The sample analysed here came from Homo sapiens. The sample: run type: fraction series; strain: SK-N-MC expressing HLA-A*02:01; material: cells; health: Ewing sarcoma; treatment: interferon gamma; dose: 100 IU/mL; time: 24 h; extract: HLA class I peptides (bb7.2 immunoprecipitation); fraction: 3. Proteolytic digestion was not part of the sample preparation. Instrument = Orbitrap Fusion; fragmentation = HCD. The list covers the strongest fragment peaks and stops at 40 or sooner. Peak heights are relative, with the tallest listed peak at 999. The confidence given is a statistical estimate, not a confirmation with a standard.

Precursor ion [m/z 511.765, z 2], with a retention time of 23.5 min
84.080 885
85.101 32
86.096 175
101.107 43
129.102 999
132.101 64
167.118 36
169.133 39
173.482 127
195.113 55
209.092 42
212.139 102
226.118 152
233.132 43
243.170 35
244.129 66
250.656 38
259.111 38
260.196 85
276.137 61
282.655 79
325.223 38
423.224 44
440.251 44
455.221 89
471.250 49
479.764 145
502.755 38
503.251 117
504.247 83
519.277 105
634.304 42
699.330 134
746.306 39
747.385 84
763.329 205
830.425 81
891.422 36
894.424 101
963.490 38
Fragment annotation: 132.101 (y1 +L), 260.196 (y2 +K), 519.277 (y5 +SGD), 634.304 (y6 +D), 747.385 (y7 +I), 894.424 (y8 +M[Oxidation]), 276.137 (b2 +KM[Oxidation]), 504.247 (b4 +ID), 763.329 (b7 +SGD), 891.422 (b8 +K), 243.170 (y2-NH3), 830.425 (y8-CH4SO), 212.139 (b2-CH4SO), 259.111 (b2-NH3), 325.223 (b3-CH4SO), 440.251 (b4-CH4SO), 699.330 (b7-CH4SO), 746.306 (b7-NH3), 101.107 (a1), 479.764 (parent-CH4SO++), 502.755 (parent-H2O++), 503.251 (parent-NH3++), 84.080 (immonium K-NH3), 86.096 (immonium L/I)
Match: KM[Oxidation]IDSGDKL
Match confidence: 99%
Lower-ranked matches: nothing close
Modified residues: oxidation on M2
Chemical formula: C42H75N11O16S
Calculated monoisotopic mass: 1021.5114 Da
Explained intensity: 59%
Cleavages seen: 6 of 8
Source protein: DNA/RNA-binding protein KIN17 (KIN, O60870)
Protein positions: 317-325